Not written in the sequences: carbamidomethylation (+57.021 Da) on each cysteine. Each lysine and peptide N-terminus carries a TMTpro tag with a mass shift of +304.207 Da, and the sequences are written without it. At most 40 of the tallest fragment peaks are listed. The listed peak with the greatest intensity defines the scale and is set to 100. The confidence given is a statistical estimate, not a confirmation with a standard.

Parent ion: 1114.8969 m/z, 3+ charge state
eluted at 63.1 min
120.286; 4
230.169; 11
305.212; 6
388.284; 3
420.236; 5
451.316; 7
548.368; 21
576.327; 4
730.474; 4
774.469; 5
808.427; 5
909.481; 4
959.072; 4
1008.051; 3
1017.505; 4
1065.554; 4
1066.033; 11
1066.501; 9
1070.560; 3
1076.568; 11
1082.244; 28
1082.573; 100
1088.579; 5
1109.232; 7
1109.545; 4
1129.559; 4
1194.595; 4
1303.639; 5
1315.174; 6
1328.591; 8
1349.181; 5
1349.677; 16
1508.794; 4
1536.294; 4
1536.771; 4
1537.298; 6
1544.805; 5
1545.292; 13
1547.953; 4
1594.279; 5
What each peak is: 1082.573 p-H3PO4+++ isotope; 1082.244 p-H3PO4+++; 548.368 y2; 1328.591 b10; 1109.232 p-NH3+++; 451.316 y1; 305.212 cleaved tag; 808.427 b5; 774.469 y8-H3PO4++; 420.236 b1; 1349.181 b20-H3PO4++; 909.481 b6; 1129.559 b16++; 959.072 y12-H3PO4++; 1065.554 b15++; 730.474 y4-H3PO4; 1547.953 y8-H3PO4; 1008.051 y12++
First choice: DTSSITSCGDGNVVKQEQLS[Phospho]PK (confidence 90%)
PTMs: phosphorylation on S20
Formula: C119[13C]21H236N31[15N]6O51PS
Cleavages seen: 8 of 21
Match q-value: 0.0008
Source protein: Nuclear receptor coactivator 3 (NCOA3, Q9Y6Q9)
Location: 709-730
Organism: Homo sapiens
Stretches of unproven order: T2-I5, S7-D10, G11-K15, E17-S20

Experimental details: Species listed for the study: Homo sapiens and Bos taurus. Sample conditions: strain: Expi293; material: cell line tryptic peptides; treatment: pooled quench conditions; extract: phosphopeptide enriched (Zr IMAC); pooled channels: Tris, hydroxylamine, methylamine quench. Proteins were cut into peptides with trypsin. These are HCD spectra acquired on Orbitrap Ascend.